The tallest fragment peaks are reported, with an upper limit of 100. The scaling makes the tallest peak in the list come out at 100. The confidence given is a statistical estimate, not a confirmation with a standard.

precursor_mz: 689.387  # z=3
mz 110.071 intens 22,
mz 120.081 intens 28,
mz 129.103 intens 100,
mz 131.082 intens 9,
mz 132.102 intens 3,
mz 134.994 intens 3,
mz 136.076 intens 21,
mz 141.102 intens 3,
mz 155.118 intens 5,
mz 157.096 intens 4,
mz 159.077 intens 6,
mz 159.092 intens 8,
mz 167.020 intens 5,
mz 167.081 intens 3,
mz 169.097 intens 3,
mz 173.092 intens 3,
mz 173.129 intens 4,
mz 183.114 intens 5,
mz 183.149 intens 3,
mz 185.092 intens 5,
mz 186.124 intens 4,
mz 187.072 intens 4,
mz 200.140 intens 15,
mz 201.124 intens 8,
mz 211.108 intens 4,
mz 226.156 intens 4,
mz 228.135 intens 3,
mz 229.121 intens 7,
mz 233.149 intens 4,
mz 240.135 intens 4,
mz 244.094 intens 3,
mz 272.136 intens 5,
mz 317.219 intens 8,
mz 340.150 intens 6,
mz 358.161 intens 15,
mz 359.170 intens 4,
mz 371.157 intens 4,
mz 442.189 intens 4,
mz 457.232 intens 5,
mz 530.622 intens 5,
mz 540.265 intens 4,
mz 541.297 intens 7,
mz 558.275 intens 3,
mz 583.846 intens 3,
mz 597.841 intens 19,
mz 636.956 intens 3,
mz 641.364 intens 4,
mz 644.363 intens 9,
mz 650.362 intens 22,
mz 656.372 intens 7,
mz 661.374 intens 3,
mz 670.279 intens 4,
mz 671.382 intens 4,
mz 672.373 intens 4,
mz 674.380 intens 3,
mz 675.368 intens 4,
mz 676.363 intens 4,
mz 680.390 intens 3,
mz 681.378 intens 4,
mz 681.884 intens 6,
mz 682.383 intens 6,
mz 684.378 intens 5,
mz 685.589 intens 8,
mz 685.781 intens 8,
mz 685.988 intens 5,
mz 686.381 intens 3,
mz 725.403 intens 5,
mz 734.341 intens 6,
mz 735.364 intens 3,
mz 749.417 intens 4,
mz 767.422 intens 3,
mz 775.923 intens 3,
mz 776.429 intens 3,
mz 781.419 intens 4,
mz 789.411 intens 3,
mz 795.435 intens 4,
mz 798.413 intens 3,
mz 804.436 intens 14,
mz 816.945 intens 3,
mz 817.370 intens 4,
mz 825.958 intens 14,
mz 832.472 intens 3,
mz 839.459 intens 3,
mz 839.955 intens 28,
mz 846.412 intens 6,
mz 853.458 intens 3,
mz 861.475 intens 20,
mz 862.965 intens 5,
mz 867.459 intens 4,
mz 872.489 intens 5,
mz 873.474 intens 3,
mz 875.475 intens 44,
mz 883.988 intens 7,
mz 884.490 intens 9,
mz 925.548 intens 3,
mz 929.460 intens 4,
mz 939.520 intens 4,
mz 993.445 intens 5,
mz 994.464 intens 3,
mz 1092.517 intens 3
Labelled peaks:
  317.219 y3 +KAV
  872.489 y10
  272.136 b2 +RD
  541.297 b10(2+)
  597.841 b11(2+) +I
  681.884 b13(2+) +PA
  725.403 b14(2+) +S
  775.923 b15(2+) +T
  804.436 b16(2+) +G
  839.955 b17(2+) +A
  875.475 b18(2+) +A
  939.520 b19(2+) +K
  686.381 y8-H2O
  795.435 b16-H2O(2+)
  682.383 b13(2+) isotope
  776.429 b15(2+) isotope
ID: RDGRGALQNIIPASTGAAKAV
Estimated probability: 0.99
Intensity explained: 22%
Bonds covered: 10 of 20
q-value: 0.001
Observed mass: 2065.139 Da
Residues the ladder does not order: R1-D2, G3-I10, P12-A13, A20-V21

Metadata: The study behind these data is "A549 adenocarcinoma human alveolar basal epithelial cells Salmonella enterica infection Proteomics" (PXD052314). Species listed for the study: Escherichia coli and Homo sapiens. The study asks whether proteasome-derived peptides act as antimicrobial defense peptides and how proteasome composition changes during bacterial infection. A549 lung epithelial cells were infected with Salmonella enterica for 1 or 4 hours in triplicate and analysed by whole-cell shotgun proteomics, peptidomics of proteasome-derived peptides (MAPP) and proteasome pull-down proteomics. Sample details: strain: A549; material: cells. Digestion: none; peptides measured without protease treatment. Which instrument and fragmentation? Orbitrap Exploris 480 and HCD.